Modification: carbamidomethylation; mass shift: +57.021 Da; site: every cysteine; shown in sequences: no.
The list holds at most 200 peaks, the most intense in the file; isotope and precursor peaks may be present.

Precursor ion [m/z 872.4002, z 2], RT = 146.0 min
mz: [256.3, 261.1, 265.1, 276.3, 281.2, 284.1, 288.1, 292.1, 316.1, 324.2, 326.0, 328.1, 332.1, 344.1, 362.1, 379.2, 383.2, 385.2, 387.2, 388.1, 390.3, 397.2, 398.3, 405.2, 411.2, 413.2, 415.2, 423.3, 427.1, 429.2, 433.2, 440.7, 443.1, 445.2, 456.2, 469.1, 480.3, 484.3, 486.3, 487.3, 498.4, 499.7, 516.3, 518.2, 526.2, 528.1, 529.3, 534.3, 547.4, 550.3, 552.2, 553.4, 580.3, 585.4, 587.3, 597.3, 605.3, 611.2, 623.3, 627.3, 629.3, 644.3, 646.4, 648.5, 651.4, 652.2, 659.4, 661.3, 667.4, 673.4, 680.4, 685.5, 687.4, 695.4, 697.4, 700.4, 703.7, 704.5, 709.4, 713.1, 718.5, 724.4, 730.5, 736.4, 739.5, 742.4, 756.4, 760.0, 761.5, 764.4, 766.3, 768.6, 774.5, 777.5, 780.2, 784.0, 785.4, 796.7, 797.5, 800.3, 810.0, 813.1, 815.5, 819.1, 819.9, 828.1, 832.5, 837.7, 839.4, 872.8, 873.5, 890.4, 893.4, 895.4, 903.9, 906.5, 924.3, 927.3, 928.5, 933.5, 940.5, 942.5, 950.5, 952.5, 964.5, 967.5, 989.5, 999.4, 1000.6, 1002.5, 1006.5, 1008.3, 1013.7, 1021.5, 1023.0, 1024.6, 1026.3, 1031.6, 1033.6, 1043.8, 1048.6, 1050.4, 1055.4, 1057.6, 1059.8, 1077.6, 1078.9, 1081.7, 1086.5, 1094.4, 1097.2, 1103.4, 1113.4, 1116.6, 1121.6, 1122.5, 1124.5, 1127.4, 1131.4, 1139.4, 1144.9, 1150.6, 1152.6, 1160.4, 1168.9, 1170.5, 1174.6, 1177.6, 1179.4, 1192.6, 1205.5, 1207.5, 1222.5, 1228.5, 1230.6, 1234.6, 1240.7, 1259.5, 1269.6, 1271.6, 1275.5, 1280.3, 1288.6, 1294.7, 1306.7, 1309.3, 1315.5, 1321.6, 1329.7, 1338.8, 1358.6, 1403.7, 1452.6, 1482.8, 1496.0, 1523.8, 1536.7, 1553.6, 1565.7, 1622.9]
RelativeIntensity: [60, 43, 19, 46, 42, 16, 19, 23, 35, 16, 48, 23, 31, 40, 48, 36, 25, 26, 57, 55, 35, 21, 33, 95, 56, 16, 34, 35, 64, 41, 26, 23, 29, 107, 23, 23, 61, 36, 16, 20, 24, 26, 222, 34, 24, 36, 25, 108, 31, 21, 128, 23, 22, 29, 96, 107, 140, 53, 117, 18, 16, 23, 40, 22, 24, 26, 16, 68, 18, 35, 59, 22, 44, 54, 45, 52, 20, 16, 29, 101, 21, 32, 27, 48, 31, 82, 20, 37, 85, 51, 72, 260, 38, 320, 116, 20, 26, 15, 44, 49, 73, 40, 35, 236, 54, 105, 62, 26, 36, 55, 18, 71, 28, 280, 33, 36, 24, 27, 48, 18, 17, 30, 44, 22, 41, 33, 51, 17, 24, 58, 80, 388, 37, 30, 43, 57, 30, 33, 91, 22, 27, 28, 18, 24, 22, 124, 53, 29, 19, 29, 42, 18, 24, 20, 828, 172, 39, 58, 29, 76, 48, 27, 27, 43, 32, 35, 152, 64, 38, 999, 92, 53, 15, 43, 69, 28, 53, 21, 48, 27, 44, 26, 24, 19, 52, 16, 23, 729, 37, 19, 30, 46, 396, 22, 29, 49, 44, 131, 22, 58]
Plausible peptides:
* DPTDEHAELLAEMTTA (99%)
Mods: none
Elemental formula: C72H114N18O30S
Theoretical neutral mass: 1742.7669 Da
Cleavages seen: 11 of 15
Neutral mass: 1742.786 Da
Ion assignments: 292.1 y3 | 405.2 y4-H2O | 411.2 b4-H2O | 423.3 y4 | 429.2 b4 | 534.3 y5-H2O | 552.2 y5 | 605.3 y6-H2O | 623.3 y6 | 695.4 b6 | 736.4 y7 | 766.3 b7 | 768.6 b14-H2O 2+ | 777.5 b14 2+ | 819.1 b15-H2O 2+ | 828.1 b15 2+ | 895.4 b8 | 1008.3 b9 | 1031.6 y10-H2O | 1121.6 b10 | 1122.5 b10 isotope | 1174.6 b11-H2O | 1192.6 b11 | 1315.5 y12 | 1321.6 b12 | 1452.6 b13 | 1553.6 b14

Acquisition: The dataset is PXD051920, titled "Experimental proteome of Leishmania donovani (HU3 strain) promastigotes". The sample was sourced from Leishmania donovani. The sample: strain: HU3; material: promastigote cells; time: mid-logarithmic growth phase; medium: RPMI with 10% fetal bovine serum and hemin. Proteins were proteolysed with trypsin. Spectra from LTQ Orbitrap Velos. Fragment masses are of low resolution, good to about 0.5 m/z.